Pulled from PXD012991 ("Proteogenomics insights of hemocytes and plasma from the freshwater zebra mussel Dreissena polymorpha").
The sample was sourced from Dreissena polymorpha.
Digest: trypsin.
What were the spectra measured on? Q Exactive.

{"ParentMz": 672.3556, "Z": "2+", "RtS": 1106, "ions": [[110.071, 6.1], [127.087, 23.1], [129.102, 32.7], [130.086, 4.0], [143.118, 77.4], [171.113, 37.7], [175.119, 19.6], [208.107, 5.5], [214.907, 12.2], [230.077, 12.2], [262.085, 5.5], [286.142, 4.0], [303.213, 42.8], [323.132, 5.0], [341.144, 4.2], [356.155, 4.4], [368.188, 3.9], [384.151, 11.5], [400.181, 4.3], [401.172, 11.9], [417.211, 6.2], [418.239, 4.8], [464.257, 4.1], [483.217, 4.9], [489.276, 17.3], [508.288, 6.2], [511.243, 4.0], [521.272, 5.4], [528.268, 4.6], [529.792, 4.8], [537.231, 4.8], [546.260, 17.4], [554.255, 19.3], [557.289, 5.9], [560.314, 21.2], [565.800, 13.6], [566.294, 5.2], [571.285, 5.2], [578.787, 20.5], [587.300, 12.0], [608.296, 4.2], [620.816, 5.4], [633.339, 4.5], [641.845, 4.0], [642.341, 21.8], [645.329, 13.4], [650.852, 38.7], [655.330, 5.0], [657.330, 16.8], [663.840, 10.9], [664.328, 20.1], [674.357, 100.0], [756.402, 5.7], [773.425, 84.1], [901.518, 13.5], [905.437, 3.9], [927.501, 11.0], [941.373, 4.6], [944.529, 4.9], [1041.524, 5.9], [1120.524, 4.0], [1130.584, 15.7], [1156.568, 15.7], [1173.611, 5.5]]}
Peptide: AVDNK(carb)VNAADRK
Confidence: 90%
Modified residues: carbamylation on K5; Molecular formula: C54H94N20O20; Error: +1.0 ppm
What each peak is: y(2) +RK = 303.213 | y(3) +D = 418.239 | y(4) +A = 489.276 | y(5) +A = 560.314 | y(6) +N = 674.357 | y(7) +V = 773.425 | y(8) +K(carb) = 944.529 | y(9)^2 +N = 529.792 | y(10) +D = 1173.611 | y(10)^2 = 587.300 | b(2) +AV = 171.113 | b(3) +D = 286.142 | b(4) +N = 400.181 | b(5) +K(carb) = 571.285 | y(1)-18 = 129.102 | y(1)-17 = 130.086 | y(6)-17 = 657.330 | y(7)-17 = 756.402 | y(8)-17 = 927.501 | y(8)-17^2 = 464.257 | y(9)-17^2 = 521.272 | y(10)-17 = 1156.568 | y(10)-17^2 = 578.787 | b(5)-17 = 554.255 | a(2) = 143.118 | precursor-17^2 = 663.840 | int. DN = 230.077